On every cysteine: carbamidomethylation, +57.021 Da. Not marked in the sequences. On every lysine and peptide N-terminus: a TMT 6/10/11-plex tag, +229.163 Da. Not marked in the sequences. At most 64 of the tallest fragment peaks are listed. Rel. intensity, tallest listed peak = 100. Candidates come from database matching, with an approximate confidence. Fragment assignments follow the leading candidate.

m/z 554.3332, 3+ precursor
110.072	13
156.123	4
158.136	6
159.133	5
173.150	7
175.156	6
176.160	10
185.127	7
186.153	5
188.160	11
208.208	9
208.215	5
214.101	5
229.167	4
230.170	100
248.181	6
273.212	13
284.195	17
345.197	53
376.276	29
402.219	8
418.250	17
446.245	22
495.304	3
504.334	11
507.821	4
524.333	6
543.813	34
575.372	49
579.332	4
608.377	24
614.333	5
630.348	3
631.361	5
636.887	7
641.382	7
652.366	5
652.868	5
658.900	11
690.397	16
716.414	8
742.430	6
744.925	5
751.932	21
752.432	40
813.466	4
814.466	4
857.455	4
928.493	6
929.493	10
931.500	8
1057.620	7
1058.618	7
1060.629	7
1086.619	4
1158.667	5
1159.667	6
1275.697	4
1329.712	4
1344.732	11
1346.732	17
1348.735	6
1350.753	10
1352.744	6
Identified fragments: cleaved tag 230.170 | b1 345.197 | y1 376.276 | a2 418.250 | b2 446.245 | y2 504.334 | y5(2+) 524.333 | b6(2+) 543.813 | y3 575.372 | b7(2+) 579.332 | y7(2+) 608.377 | b4 614.333 | PAKN(+0.98) internal 641.382 | y8(2+) 658.900 | y4 690.397 | a6 1058.618 | b6 1086.619
Sequences that fit:
#1 DTPAKN(+0.98)AQK 99%
Molecular formula: C64[13C]12H128N15[15N]3O22
Error: +0.8 ppm
Bonds covered: 7 of 8
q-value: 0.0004

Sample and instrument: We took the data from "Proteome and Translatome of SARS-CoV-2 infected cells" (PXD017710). Species sampled: Homo sapiens. Conditions of this sample: run type: fraction series; material: cells; fraction: 3. Proteolytic enzyme: trypsin. Acquisition details: instrument Q Exactive HF, fragmentation HCD.